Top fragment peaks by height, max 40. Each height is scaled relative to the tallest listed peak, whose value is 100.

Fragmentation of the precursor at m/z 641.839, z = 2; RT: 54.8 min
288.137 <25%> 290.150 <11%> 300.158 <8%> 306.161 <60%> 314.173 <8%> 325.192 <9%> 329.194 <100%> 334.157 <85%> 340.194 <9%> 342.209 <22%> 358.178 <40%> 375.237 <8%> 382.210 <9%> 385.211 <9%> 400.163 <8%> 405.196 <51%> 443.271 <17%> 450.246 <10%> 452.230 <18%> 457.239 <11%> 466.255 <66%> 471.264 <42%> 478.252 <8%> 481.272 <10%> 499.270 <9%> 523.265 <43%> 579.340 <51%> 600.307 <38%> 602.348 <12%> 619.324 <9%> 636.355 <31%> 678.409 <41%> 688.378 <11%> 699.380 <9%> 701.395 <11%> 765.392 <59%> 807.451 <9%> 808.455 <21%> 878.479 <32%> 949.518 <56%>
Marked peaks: {"a2": 306.161, "internal ALE": 314.173, "b2": 334.157, "b3": 405.196, "y3": 452.230, "y8-H2O^2": 466.255, "y4": 523.265, "y5-NH3": 619.324, "y5": 636.355, "y6": 765.392, "y7": 878.479, "y8": 949.518}
Candidate peptides:
  FWALEIANYR | 99%
PTMs: none
Formula: C62H87N15O15
Cleavages seen: 6 of 9
Protein's organism: Hordeum vulgare
Observed mass: 1281.663 Da
Order not fixed by the main ion series: F1-W2, N8-R10

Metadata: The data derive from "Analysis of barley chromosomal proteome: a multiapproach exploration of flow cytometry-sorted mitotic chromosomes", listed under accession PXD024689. The material is from Hordeum vulgare. Experimental condition: strain: Morex. The protein sample was treated with trypsin for digestion. Analysis was carried out on maXis.